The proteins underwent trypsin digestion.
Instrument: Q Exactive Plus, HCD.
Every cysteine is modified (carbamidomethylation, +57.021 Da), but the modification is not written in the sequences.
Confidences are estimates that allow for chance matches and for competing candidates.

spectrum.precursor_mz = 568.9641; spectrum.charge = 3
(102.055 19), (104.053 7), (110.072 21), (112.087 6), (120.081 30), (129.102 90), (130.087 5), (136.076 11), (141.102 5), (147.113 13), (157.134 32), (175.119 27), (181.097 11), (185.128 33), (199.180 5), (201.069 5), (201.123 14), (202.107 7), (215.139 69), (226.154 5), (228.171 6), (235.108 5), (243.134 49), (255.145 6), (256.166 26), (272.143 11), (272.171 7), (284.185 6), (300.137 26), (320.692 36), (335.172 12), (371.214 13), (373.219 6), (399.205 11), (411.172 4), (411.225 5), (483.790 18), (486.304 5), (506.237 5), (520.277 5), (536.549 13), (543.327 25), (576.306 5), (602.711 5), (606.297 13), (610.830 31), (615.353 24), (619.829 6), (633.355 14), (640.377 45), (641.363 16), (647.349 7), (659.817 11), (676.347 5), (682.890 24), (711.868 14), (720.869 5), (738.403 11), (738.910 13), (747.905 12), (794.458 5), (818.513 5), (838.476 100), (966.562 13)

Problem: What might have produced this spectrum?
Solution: LEVS(ph)MVKPTPGLTPR
Est. probability: 99%

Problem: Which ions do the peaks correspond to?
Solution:
- 175.119: y1
- 272.171: y2
- 373.219: y3
- 486.304: y4
- 543.327: y5
- 640.377: y6
- 320.692: y6^2+
- 371.214: y7^2+
- 838.476: y8
- 483.790: y9^2+
- 243.134: b2
- 255.145: y2-NH3
- 633.355: y12-H3PO4^2+
- 682.890: y13-H3PO4^2+
- 411.225: b4-H3PO4
- 215.139: a2
- 226.154: internal-KP
- 228.171: internal-VK
- 102.055: imm. E
- 104.053: imm. M
- 112.087: imm. R-NH3